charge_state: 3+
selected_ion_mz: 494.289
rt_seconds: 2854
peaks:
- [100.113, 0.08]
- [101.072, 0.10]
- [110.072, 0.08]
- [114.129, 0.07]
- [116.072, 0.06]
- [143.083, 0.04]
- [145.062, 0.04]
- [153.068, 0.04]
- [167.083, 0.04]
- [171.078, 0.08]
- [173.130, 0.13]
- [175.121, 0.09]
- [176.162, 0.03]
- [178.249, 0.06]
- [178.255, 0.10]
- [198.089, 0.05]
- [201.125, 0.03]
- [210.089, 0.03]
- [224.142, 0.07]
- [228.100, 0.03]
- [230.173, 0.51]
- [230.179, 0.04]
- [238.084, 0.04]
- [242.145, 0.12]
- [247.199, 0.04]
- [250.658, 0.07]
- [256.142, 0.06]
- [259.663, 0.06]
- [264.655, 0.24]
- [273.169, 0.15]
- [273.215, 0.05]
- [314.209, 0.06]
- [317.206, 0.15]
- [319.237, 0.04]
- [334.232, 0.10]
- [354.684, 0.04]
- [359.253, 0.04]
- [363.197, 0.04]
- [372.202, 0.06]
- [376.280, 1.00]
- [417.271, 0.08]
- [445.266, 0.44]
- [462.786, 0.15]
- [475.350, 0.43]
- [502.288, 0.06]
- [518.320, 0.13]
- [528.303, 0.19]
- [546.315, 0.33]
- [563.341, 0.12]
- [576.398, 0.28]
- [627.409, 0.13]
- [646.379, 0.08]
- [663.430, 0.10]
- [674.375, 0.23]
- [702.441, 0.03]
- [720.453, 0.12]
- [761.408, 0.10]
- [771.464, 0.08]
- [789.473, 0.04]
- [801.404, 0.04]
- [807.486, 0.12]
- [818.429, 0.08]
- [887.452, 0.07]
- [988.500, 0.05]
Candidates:
#1 [+229.1629]-SQTQSGSTVK[+229.1629] (prob. 99%)
PTMs: a TMT 6/10/11-plex tag on the N-terminus and a TMT 6/10/11-plex tag on K10
Matched intensity: 65%
Protein: Protease 1 (P15636)
Position in protein: 302-311
Protein's organism: Achromobacter lyticus
Observed mass: 1479.845 Da
Peptide ends: one end was not made by the enzyme
Identified fragments: 101.072 = immonium Q, 145.062 = internal SG, 173.130 = internal TV-CO, 201.125 = internal TV, 230.173 = whole tag, 317.206 = b1, 359.253 = y1-NH3, 376.280 = y1, 417.271 = a2, 445.266 = b2, 475.350 = y2, 518.320 = a3, 528.303 = b3-H2O, 546.315 = b3, 576.398 = y3, 646.379 = a4, 663.430 = y4, 674.375 = b4, 702.441 = y5-H2O, 720.453 = y5, 761.408 = b5, 789.473 = y6-H2O, 801.404 = b6-NH3, 807.486 = y6, 818.429 = b6, 887.452 = b7-H2O, 988.500 = b8-H2O

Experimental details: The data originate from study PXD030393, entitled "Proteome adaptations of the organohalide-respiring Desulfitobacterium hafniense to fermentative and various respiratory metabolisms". The sample was taken from Desulfitobacterium hafniense DCB-2. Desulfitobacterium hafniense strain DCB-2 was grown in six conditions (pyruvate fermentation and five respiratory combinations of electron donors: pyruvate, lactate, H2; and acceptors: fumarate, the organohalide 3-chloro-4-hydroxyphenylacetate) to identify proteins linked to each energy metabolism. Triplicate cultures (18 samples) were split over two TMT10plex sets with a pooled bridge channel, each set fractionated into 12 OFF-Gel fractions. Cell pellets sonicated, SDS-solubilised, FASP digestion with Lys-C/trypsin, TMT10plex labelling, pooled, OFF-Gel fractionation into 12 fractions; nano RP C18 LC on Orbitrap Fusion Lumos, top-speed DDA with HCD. Sample details: strain: DCB-2; material: cells; extract: OFF-Gel peptide fraction; fraction: 12. Digestion: trypsin. How were the spectra acquired? On Orbitrap Fusion Lumos, using HCD.